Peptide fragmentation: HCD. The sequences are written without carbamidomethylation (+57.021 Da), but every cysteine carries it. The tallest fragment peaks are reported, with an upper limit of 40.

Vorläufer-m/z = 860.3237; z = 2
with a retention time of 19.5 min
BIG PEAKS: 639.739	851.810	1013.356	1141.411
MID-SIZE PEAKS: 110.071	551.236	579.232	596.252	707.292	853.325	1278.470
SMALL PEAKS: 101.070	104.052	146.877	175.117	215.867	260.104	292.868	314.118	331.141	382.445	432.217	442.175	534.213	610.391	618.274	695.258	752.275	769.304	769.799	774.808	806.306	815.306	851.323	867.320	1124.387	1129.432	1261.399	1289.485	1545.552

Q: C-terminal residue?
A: Residue: arginine (R).

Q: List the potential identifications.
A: (-17.03)-QAMQHQCTCCQER
Assignment confidence: 99%

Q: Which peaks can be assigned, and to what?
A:
- 851.810: p-NH3++
- 1141.411: y8+
- 639.739: y9++
- 1013.356: y7+
- 1278.470: y9+
- 579.232: b5+
- 707.292: b6+
- 551.236: a5+
- 110.071: Imm-H
- 853.325: y6+
- 752.275: y5+
- 314.118: b3+
- 695.258: y10-NH3++
- 851.323: p-H2O++
- 331.141: internal AMQ
- 175.117: y1+
- 104.052: Imm-M
- 442.175: b4+
- 867.320: b7+
- 432.217: y3+
- 1124.387: y8-NH3+
- 1545.552: b12+
- 260.104: internal MQ
- 101.070: Imm-Q

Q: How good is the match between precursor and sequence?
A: A theoretical m/z of 860.3264 puts the error at -3.1 ppm.

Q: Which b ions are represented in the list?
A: b3, b4, b5, b6, b7 and b12.

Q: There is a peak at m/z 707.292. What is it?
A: The identity of the m/z 707.292 peak is b6+: the first 6 residues (QAMQHQ), charge 1+.

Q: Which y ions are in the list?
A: y1, y3, y5, y6, y7, y8 and y9.